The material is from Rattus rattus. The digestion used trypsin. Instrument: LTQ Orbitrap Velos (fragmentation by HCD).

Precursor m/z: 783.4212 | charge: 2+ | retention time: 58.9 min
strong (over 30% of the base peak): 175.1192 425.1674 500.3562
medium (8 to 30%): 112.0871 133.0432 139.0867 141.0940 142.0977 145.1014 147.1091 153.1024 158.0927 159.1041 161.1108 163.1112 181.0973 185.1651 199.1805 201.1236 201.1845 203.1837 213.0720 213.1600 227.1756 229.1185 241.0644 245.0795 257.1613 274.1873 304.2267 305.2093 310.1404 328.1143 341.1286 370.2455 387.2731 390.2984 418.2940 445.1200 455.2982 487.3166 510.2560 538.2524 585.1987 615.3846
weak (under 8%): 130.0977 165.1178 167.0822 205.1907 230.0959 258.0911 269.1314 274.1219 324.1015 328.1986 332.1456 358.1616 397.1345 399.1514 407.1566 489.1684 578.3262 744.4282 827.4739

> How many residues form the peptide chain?
10 amino acid residues.

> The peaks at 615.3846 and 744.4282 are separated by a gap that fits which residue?
Measured gap 129.0436 versus residue mass 129.0426: a match to glutamate (E).

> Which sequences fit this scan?
* (+304.21)-IC(+57.02)PM(+15.99)EDILVR [99%]

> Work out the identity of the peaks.
m/z 175.1192: y(1)+
m/z 274.1873: y(2)+
m/z 387.2731: y(3)+
m/z 500.3562: y(4)+
m/z 615.3846: y(5)+
m/z 744.4282: y(6)+
m/z 418.2940: b(1)+
m/z 578.3262: b(2)+
m/z 158.0927: y(1)-NH3+
m/z 257.1613: y(2)-NH3+
m/z 370.2455: y(3)-NH3+
m/z 827.4739: y(7)-CH4SO+
m/z 390.2984: a(1)+
m/z 358.1616: internal-EDI
m/z 489.1684: internal-PM(+15.99)ED
m/z 112.0871: imm R-NH3
m/z 133.0432: imm C(cam)
m/z 305.2093: whole tag